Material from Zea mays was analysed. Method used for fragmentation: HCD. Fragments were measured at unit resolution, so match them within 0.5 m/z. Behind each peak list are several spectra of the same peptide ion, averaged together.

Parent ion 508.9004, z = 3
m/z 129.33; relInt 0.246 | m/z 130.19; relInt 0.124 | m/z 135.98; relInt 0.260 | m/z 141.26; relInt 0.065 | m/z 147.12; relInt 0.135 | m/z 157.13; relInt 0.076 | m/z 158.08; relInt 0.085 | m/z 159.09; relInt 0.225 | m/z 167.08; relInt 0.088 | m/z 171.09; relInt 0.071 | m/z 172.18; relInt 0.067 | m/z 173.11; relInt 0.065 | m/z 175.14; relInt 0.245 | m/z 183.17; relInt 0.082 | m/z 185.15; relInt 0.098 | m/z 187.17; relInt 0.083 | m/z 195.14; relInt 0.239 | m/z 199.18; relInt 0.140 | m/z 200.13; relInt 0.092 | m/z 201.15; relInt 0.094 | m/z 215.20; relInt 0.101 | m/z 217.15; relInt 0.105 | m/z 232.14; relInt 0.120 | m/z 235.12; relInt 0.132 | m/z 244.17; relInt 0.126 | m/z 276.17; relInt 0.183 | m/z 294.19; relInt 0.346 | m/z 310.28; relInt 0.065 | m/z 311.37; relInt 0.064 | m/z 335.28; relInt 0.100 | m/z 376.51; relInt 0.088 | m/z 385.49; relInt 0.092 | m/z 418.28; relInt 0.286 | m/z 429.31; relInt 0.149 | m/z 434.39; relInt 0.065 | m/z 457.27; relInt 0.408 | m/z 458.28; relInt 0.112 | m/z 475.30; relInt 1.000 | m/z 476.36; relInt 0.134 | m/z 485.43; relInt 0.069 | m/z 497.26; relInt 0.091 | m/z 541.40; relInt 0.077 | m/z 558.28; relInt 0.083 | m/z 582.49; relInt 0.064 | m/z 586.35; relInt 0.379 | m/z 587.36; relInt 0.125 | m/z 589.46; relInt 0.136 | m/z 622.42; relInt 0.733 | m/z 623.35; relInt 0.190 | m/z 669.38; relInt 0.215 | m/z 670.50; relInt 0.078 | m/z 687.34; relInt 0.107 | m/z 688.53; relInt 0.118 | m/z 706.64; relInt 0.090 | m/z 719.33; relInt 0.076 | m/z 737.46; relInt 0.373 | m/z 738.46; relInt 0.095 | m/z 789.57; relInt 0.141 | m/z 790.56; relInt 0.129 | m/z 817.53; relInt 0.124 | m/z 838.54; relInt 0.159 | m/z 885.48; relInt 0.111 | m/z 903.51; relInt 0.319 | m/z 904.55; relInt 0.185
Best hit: HGVYETTDFGWGR 0.99
Calculated mass: 1523.6793 Da
Assigned peaks: 175.14 -> y1, 232.14 -> y2, 418.28 -> y3, 475.30 -> y4, 622.42 -> y5, 737.46 -> y6, 838.54 -> y7, 195.14 -> b2, 294.19 -> b3, 457.27 -> b4, 586.35 -> b5, 687.34 -> b6, 903.51 -> b8, 157.13 -> y1-18, 215.20 -> y2-17, 719.33 -> y6-18, 276.17 -> b3-18, 669.38 -> b6-18, 335.28 -> b6-18^2+, 167.08 -> a2, 429.31 -> a4, 558.28 -> a5, 135.98 -> Y immonium, 159.09 -> W immonium, 476.36 -> y4 iso1, 587.36 -> b5 iso1, 623.35 -> y5 iso1, 670.50 -> b6-18 iso1, 738.46 -> y6 iso1, 904.55 -> b8 iso1